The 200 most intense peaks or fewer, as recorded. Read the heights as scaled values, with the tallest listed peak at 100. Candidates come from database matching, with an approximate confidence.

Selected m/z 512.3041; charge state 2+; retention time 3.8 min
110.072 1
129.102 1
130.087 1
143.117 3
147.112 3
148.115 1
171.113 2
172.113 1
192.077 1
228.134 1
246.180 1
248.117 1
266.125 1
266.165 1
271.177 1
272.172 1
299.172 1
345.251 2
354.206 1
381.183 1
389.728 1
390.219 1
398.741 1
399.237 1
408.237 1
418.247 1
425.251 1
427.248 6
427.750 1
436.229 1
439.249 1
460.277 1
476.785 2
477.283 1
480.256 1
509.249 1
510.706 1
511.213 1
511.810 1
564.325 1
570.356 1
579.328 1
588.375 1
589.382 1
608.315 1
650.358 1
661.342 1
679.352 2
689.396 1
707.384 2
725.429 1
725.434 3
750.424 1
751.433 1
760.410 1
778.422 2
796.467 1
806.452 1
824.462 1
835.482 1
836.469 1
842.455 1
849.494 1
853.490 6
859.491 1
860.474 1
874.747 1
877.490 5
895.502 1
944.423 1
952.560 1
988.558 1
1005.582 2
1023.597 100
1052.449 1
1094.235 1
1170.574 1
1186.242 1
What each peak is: y1 +K = 147.112; y2 +V = 246.180; y3 +V = 345.251; y4 +D = 460.277; y5 +K = 588.375; y6 +H = 725.434; y7 +A = 796.467; y7++ = 398.741; y8 +G = 853.490; y8++ = 427.248; y9 +V = 952.560; y9++ = 476.785; b2 +AV = 171.113; b3 +G = 228.134; b4 +A = 299.172; b5 +H = 436.229; b6 +K = 564.325; b7 +D = 679.352; b8 +V = 778.422; b9 +V = 877.490; b9++ = 439.249; y1-H2O = 129.102; y1-NH3 = 130.087; y5-H2O = 570.356; y8-H2O = 835.482; y8-NH3 = 836.469; y8-H2O++ = 418.247; b7-H2O = 661.342; b8-H2O = 760.410; a2 = 143.117; a4 = 271.177; a5 = 408.237; a8 = 750.424; a9 = 849.494; prec = 1023.597; internal-GAH = 266.125; internal-HKDV = 480.256; imm H = 110.072; y1 isotope = 148.115; y8++ isotope = 427.750; y9++ isotope = 477.283; y5 isotope = 589.382; a8 isotope = 751.433
First choice: AVGAHKDVVK [very likely]
Modifications: none
Intensity explained: 92%
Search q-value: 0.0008
Order taken from the database: none

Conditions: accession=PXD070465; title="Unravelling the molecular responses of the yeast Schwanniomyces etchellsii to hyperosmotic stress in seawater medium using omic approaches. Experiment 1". Enzymatic digestion was performed using trypsin. Instrument = TripleTOF 6600+.